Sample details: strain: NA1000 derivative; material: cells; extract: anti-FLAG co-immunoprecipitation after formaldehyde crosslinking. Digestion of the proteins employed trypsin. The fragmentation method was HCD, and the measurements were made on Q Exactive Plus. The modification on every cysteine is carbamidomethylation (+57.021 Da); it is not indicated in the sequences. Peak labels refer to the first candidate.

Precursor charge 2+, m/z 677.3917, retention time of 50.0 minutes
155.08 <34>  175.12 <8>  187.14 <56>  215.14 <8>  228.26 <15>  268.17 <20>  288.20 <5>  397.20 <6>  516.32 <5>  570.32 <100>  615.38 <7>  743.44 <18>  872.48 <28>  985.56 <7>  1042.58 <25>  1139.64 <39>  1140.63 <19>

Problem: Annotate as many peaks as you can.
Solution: 175.12 y1; 288.20 y2; 516.32 y4; 615.38 y5; 743.44 y6; 872.48 y7; 985.56 y8; 1042.58 y9; 1139.64 y10; 570.32 y10^2; 215.14 b2; 187.14 a2; 155.08 PG internal; 268.17 IPG internal; 397.20 PGLE internal

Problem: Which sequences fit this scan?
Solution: TIPGLEQVEVIR
Conf.: almost certain, 99%
Runners-up: none

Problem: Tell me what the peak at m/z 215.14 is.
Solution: Peak at m/z 215.14, assigned b2: the first 2 residues (TI), charge 1+.

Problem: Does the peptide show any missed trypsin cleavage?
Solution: No missed cleavages.